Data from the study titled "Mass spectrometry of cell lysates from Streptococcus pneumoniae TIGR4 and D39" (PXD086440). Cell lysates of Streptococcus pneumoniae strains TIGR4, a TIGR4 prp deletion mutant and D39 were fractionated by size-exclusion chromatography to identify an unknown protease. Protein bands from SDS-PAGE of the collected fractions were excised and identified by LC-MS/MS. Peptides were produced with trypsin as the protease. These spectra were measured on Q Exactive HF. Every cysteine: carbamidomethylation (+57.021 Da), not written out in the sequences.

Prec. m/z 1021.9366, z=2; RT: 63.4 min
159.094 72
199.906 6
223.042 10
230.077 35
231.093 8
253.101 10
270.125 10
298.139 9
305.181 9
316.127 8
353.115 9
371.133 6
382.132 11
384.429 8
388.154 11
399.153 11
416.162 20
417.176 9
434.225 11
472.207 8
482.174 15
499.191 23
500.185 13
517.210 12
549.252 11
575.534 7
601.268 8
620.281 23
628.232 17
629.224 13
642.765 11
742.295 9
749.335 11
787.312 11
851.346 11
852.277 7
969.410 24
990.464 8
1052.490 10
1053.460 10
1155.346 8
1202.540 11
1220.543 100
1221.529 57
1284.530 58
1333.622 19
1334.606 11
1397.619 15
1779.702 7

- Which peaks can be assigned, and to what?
  - W immonium, 159.094
- b2, 230.077
- y3, 305.181
- a3, 388.154
- b3, 416.162
- internal WTE, 417.176
- y4, 434.225
- b4-H2O, 499.191
- b4-NH3, 500.185
- b4, 517.210
- y5, 549.252
- y6, 620.281
- b5-H2O, 628.232
- b5-NH3, 629.224
- y12++, 642.765
- b6-NH3, 742.295
- y7, 749.335
- y9, 969.410
- y12-CH4SO, 1220.543
- y12, 1284.530
- y13-CH4SO, 1333.622
- y13, 1397.619

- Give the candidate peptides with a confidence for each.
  {"DNWTELPAM[Oxidation]GYEADEGTK": "99%"}